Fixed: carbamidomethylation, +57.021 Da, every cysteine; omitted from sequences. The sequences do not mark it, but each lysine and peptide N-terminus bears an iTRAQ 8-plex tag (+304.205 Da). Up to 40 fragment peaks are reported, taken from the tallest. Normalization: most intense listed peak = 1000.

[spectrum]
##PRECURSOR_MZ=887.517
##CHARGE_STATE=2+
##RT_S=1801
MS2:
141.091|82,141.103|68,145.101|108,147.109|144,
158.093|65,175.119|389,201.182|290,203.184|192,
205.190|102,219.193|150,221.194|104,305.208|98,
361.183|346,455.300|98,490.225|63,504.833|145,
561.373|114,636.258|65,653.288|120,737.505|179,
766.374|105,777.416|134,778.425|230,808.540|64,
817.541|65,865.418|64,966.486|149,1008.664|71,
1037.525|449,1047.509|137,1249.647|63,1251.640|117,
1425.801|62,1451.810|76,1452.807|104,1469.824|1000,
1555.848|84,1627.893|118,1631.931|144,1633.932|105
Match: KATVIYEGER
Match confidence: firm
Not ruled out: none found
Modified residues: only the fixed ones
Explained intensity: 35%
Bonds covered: 7 of 9
Protein: Beta-2-glycoprotein 1 (APOH, A0A452FXZ3)
Organism: Capra hircus
Observed mass: 1773.019 Da
Fragment annotation: 1037.525 is y9 | 175.119 is y1 | 361.183 is y3 | 737.505 is b1 | 966.486 is y8 | 653.288 is y5 | 561.373 is b5^2 | 766.374 is y6 | 1008.664 is b4 | 636.258 is y5-NH3 | 158.093 is y1-NH3 | 808.540 is b2 | 490.225 is y4

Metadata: Sample origin: Capra hircus. Experimental condition: strain: Anhui white goat; material: ovary; itraq mix: prepubertal and pubertal ovaries. The proteins underwent trypsin digestion. For these measurements the instrument was Q Exactive HF.